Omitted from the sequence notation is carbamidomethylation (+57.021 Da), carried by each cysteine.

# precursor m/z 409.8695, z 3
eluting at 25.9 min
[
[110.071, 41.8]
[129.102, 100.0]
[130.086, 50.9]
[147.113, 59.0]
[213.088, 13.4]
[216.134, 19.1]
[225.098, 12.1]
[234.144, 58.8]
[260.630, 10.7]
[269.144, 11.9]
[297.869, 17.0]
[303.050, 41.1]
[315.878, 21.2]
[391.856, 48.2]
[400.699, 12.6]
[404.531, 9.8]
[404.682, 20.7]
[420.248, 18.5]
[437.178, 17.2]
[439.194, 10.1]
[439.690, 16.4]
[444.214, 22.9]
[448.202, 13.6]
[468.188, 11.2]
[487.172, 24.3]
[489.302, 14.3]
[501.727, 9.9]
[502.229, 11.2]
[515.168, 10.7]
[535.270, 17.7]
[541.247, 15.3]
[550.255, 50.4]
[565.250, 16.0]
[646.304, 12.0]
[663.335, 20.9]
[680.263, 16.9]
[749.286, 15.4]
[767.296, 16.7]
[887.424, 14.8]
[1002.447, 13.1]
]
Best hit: KPDSHQDSVSK (confident, 99%)
Elemental formula: C50H82N16O20 | Share of listed intensity explained: 71% | Bond coverage: 10 of 10 | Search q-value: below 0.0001 | Protein: WASH complex subunit 2 (Washc2, Q6PGL7) | Precursor neutral mass: 1226.587 Da | Order not fixed by the main ion series: none
Annotated peaks: 110.07 [imm. H]; 129.10 [y1-H2O]; 130.09 [y1-NH3]; 147.11 [y1]; 213.09 [int(PD)]; 216.13 [y2-H2O]; 225.10 [int(SH)]; 234.14 [y2]; 400.70 [y7²⁺]; 404.68 [b7²⁺]; 420.25 [y4]; 437.18 [int(PDSH)]; 439.19 [b8-H2O²⁺]; 439.69 [b8-NH3²⁺]; 444.21 [y8²⁺]; 448.20 [b8²⁺]; 501.73 [y9²⁺]; 502.23 [y9²⁺ iso1]; 535.27 [y5]; 541.25 [b10²⁺]; 550.26 [y10²⁺]; 646.30 [y6-NH3]; 663.34 [y6]; 680.26 [int(PDSHQD)]; 887.42 [y8]; 1002.45 [y9]

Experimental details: The specimen is from Mus musculus. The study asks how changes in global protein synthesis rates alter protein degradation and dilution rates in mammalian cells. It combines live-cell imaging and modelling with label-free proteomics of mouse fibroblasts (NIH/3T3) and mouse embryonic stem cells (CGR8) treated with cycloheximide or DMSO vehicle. Peptides were produced with trypsin as the protease. Fragmentation: HCD; instrument: Orbitrap Exploris 480.